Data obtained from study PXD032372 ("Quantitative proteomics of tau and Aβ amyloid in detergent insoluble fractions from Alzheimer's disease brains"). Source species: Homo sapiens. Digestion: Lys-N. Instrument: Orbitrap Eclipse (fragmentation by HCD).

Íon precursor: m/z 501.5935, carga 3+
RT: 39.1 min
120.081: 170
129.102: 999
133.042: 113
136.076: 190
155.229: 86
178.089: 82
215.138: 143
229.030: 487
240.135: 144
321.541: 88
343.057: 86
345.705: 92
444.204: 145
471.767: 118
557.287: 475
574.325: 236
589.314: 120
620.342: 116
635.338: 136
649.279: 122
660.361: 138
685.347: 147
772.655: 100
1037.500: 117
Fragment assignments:
589.314: y5
444.204: b4
557.287: b5
685.347: b6
240.135: b2-H2O
Shortlist:
* KEEGLQASAEKAEL	fairly confident, 90%
Theoretical neutral mass: 1501.7624 Da
Error: -2.5 ppm
Matched intensity: 22%
Cleavages seen: 4 of 13
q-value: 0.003
Source protein: Ankyrin-2 (ANK2, Q01484)
Residues: 1715-1728
Neutral mass: 1501.759 Da
Stretches of unproven order: K1-G4, A7-A9, E10-L14